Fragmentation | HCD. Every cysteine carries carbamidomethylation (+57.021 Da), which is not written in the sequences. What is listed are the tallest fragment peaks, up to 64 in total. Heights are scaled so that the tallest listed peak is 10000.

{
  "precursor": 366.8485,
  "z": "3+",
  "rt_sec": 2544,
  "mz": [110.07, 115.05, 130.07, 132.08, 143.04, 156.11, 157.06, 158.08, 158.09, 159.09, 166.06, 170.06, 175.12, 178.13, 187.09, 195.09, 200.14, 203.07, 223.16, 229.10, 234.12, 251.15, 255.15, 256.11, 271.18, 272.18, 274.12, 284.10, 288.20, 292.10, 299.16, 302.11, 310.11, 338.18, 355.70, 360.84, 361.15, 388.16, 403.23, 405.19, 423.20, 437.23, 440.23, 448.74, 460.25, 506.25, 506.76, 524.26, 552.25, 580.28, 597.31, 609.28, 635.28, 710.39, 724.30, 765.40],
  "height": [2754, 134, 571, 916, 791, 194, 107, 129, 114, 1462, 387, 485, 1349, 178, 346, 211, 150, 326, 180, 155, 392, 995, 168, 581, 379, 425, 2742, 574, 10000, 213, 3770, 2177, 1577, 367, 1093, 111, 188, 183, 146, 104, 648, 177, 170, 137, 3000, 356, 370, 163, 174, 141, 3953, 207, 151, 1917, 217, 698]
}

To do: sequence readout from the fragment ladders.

For the precursor at m/z 366.8485 in charge state 3+, the neutral mass is 1097.524 Da.

y series (read from the C-terminus; start 19.018, water plus a proton):
y1 175.12: +156.10 = R
y2 288.20: +113.08 = L/I
y3 403.23: +115.03 = D
y4 460.25: +57.02 = G
y5 597.31: +137.06 = H
y6 710.39: +113.08 = L/I
The last y ion falls 388.14 short of MH+, which corresponds to residues not identified by this step

These singly charged ions give only part of the sequence: {388.14}LHGDLR. Leu and Ile weigh the same, so both are written L.

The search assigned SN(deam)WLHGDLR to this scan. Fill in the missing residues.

- SN(deam)W: calculated 388.138, observed 388.14
Its calculated mass is 1097.525 Da, and the precursor gives 1097.524.

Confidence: near certain
Marked peaks: 175.12 (y1 +R), 288.20 (y2 +L), 403.23 (y3 +D), 460.25 (y4 +G), 597.31 (y5 +H), 299.16 (y5++), 710.39 (y6 +L), 355.70 (y6++), 448.74 (y7++ +W), 506.25 (y8++ +N(deam)), 203.07 (b2 +SN(deam)), 158.09 (y1-NH3), 271.18 (y2-NH3), 580.28 (y5-NH3), 440.23 (y7-NH3++), 361.15 (a3), 360.84 (parent-H2O+++), 195.09 (internal HG), 223.16 (internal LH-CO), 251.15 (internal LH), 274.12 (internal N(deam)W-CO), 302.11 (internal N(deam)W), 310.11 (internal HGD), 423.20 (internal LHGD), 437.23 (internal WLH), 552.25 (internal N(deam)WLH), 110.07 (imm. H), 159.09 (imm. W), 506.76 (y8++ iso1)